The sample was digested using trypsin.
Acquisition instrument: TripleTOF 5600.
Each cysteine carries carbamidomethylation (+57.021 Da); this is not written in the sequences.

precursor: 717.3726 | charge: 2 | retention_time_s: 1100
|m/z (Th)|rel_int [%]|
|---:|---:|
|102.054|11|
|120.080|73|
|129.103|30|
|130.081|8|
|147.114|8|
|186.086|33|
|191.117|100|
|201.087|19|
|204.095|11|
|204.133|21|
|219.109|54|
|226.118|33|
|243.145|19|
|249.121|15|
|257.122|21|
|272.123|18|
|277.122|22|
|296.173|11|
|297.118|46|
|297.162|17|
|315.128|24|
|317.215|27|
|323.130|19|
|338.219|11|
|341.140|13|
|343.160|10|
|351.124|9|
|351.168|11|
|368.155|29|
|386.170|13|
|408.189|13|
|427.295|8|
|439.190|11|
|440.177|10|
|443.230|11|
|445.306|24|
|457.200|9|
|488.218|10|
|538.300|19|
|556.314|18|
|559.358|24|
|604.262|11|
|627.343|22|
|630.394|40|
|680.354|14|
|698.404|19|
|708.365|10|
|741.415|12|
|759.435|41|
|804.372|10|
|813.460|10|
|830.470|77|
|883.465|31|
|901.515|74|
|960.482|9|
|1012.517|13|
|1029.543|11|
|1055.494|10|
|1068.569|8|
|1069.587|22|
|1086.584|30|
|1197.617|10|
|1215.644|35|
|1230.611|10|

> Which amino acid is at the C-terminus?
K (lysine).

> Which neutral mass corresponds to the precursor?
1432.731 Da, found by subtracting 1.00728 from the m/z and multiplying the difference by 2.

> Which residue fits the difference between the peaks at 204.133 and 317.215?
They sit 113.082 apart, and that matches leucine or isoleucine (L/I) (residue mass 113.084).

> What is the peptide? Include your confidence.
AFEGQAAEANKLGK
Estimated probability: 99%

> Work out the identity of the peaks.
102.054 -> immonium E; 120.080 -> immonium F; 129.103 -> y1-H2O; 147.114 -> y1; 186.086 -> GQ internal; 191.117 -> a2; 201.087 -> AE internal; 204.133 -> y2; 219.109 -> b2; 243.145 -> NK internal; 257.122 -> GQA internal; 272.123 -> AAE internal; 297.118 -> EGQ-H2O internal; 315.128 -> EGQ internal; 317.215 -> y3; 343.160 -> AAEA internal; 445.306 -> y4; 559.358 -> y5; 604.262 -> b6; 630.394 -> y6; 708.365 -> precursor-H2O²⁺; 741.415 -> y7-H2O; 759.435 -> y7; 813.460 -> y8-NH3; 830.470 -> y8; 901.515 -> y9; 1068.569 -> y11-H2O; 1086.584 -> y11; 1197.617 -> y12-H2O; 1215.644 -> y12; 1230.611 -> b12